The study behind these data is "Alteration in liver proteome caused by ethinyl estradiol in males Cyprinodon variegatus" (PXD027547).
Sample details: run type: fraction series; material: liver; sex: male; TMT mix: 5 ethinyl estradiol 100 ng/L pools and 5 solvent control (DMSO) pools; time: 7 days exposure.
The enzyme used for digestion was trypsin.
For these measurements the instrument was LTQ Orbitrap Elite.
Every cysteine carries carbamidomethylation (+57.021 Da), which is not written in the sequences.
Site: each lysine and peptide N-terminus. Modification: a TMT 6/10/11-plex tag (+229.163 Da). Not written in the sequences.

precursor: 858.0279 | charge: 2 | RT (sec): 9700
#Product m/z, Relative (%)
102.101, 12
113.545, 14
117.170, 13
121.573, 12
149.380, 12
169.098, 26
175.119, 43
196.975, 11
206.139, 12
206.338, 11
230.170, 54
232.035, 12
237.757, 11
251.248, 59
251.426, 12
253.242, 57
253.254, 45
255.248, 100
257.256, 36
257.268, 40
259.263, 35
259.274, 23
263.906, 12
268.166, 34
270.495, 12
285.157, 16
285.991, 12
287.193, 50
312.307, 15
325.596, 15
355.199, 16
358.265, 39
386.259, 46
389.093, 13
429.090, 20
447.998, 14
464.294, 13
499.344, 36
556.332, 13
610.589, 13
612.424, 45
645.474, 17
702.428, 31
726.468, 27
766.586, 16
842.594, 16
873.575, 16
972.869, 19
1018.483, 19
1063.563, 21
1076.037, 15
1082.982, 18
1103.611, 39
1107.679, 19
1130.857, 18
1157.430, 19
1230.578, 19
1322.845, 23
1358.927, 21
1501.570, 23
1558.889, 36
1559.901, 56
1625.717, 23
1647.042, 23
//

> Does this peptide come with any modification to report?
No, none to report.

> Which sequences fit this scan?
{"GVLLNTVSPAVFLR": "near certain, 99%"}

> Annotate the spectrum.
175.119 y1; 230.170 tag ion; 268.166 internal-PAV; 287.193 b1; 355.199 internal-VSPA; 358.265 a2; 386.259 b2; 499.344 b3; 612.424 b4; 702.428 y6; 726.468 b5; 1103.611 y10

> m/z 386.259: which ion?
m/z 386.259 = b2; the first 2 residues (GV), charge 1+.

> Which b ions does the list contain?
b1, b2, b3, b4 and b5.

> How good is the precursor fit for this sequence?
Since the calculated m/z is 858.0245, the error works out to +4.0 ppm.